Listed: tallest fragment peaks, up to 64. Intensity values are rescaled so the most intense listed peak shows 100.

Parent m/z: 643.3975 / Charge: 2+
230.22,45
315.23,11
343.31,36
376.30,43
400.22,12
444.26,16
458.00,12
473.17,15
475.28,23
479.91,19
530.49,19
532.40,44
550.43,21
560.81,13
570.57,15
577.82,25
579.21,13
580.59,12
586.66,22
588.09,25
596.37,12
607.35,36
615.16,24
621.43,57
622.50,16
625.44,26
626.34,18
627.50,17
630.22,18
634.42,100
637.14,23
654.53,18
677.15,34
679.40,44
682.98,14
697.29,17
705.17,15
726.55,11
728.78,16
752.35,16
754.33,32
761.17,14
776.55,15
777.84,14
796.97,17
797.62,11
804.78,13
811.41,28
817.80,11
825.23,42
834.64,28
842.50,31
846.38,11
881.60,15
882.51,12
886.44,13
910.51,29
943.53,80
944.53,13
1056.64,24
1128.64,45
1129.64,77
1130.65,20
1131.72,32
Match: [TMT6plex]-LTYFGVK[TMT6plex]
Est. probability: 0.99
Alternatives: n/a
Modified residues: a TMT 6/10/11-plex tag on the N-terminus and a TMT 6/10/11-plex tag on K7
Monoisotopic mass: 1284.7848 Da
Explained intensity: 35%
Cleavages seen: 6 of 6
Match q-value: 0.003
Protein match: Retinol dehydrogenase 7 (Rdh7, P55006)
Residues: 194-200
Observed mass: 1284.780 Da
Order taken from the database: none
Matched peaks: 376.30 = y1; 475.28 = y2; 532.40 = y3; 679.40 = y4; 842.50 = y5; 943.53 = y6; 343.31 = b1; 444.26 = b2; 607.35 = b3; 754.33 = b4; 811.41 = b5; 910.51 = b6; 315.23 = a1; 634.42 = precursor-H2O++; 944.53 = y6 13C

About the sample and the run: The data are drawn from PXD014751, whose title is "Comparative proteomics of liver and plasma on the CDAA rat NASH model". The sample material stems from Rattus norvegicus. Sample conditions: strain: Han Wistar (RjHan:WI); time: 12 weeks on diet; diet: CDAA and CSAA animals mixed in one TMT plex. For digestion, trypsin was used. These are CID spectra acquired on Orbitrap Fusion Lumos. The fragment scans are low resolution (about ±0.5 m/z).